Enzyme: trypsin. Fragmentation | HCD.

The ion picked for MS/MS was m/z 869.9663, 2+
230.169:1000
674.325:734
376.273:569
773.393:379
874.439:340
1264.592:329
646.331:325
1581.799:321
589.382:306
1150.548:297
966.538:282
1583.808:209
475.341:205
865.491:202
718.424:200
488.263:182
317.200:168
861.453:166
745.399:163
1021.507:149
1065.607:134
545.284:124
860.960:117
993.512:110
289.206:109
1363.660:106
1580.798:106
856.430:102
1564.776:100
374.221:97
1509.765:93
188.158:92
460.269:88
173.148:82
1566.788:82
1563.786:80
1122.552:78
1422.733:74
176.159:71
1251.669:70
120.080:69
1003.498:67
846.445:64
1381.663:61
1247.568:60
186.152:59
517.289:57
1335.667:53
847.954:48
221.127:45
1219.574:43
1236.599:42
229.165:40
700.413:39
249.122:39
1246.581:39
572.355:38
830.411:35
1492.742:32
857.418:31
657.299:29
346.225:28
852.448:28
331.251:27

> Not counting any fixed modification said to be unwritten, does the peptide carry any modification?
Yes. To report: a TMT 6/10/11-plex tag on the N-terminus and a TMT 6/10/11-plex tag on K12.

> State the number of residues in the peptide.
Peptide length = 12 residues.

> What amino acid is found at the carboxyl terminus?
K (lysine).

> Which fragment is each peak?
120.080 → immonium F
221.127 → internal TF-CO
230.169 → intact tag
249.122 → internal TF
289.206 → a1
317.200 → b1
346.225 → a2
374.221 → b2
376.273 → y1
460.269 → a3
475.341 → y2
488.263 → b3
517.289 → a4
545.284 → b4
572.355 → y3-NH3
589.382 → y3
646.331 → a5
657.299 → b5-NH3
674.325 → b5
700.413 → y4-H2O
718.424 → y4
745.399 → a6
773.393 → b6
846.445 → a7
856.430 → b7-H2O
857.418 → b7-NH3
860.960 → parent-H2O^2
861.453 → parent-NH3^2
865.491 → y5
874.439 → b7
966.538 → y6
993.512 → a8
1003.498 → b8-H2O
1021.507 → b8
1065.607 → y7
1122.552 → a9
1150.548 → b9
1236.599 → a10
1246.581 → b10-H2O
1247.568 → b10-NH3
1251.669 → y9
1264.592 → b10
1335.667 → a11
1363.660 → b11
1422.733 → y11

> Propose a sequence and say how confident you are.
  [TMT6plex]-SGNGEVTFENVK[TMT6plex] - 0.99

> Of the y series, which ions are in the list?
y1, y2, y3, y4, y5, y6, y7, y9 and y11.